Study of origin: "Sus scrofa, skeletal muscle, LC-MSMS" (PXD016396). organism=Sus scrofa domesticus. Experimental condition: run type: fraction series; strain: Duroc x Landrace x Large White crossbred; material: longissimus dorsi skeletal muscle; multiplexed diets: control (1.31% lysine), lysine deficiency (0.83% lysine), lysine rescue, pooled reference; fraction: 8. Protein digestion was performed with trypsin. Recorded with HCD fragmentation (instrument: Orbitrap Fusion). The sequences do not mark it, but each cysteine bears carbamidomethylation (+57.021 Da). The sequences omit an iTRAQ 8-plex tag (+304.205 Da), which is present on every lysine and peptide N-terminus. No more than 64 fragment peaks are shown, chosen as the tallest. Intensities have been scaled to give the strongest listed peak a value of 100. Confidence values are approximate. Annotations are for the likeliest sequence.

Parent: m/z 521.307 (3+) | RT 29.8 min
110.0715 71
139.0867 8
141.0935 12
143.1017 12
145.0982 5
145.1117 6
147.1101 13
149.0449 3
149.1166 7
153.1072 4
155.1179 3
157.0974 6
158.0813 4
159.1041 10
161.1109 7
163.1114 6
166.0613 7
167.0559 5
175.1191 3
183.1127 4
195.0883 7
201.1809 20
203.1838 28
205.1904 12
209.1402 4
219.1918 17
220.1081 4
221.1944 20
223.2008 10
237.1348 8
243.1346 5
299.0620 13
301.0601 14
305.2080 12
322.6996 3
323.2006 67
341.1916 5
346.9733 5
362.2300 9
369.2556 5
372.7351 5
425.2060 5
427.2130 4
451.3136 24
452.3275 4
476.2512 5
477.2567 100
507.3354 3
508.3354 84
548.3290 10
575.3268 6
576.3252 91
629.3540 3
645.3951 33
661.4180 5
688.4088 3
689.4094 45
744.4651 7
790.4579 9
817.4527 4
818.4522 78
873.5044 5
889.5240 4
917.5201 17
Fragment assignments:
| m/z | ion |
|---|---|
| 451.31 | y1 +K |
| 508.34 | y2 +G |
| 645.40 | y3 +H |
| 323.20 | y3(2+) |
| 744.47 | y4 +V |
| 372.74 | y4(2+) |
| 873.50 | y5 +E |
| 362.23 | b1 +G |
| 477.26 | b2 +D |
| 576.33 | b3 +V |
| 689.41 | b4 +I |
| 818.45 | b5 +E |
| 917.52 | b6 +V |
| 548.33 | a3 |
| 661.42 | a4 |
| 790.46 | a5 |
| 889.52 | a6 |
| 195.09 | int(HG) |
| 209.14 | int(VH-CO) |
| 237.13 | int(VH) |
| 243.13 | int(IE) |
| 110.07 | immonium H |
| 305.21 | tag ion |
Interpretation: GDVIEVHGK - 99%
Chemical formula: C55[13C]14H116N18[15N]2O20
Matched intensity: 69%
Backbone bonds with an ion: 8 of 8
Residues whose order the peaks leave open: none